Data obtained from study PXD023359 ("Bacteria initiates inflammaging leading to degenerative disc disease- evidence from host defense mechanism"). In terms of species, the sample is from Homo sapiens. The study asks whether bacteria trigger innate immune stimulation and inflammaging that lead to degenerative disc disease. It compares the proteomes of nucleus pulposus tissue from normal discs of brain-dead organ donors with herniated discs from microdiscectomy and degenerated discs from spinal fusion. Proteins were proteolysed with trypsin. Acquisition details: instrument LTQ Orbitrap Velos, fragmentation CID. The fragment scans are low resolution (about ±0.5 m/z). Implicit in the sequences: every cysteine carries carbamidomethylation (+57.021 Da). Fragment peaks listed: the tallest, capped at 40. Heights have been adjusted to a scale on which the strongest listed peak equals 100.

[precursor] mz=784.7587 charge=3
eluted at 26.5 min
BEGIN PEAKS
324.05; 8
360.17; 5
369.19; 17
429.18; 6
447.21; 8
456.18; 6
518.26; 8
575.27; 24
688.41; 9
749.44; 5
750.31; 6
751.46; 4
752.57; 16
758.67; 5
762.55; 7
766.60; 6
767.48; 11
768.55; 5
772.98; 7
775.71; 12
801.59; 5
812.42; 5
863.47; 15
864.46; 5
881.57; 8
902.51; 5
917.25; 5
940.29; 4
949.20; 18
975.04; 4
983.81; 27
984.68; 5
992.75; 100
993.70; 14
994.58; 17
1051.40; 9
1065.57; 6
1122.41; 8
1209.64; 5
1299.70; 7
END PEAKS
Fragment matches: none
Leading candidate: no reliable match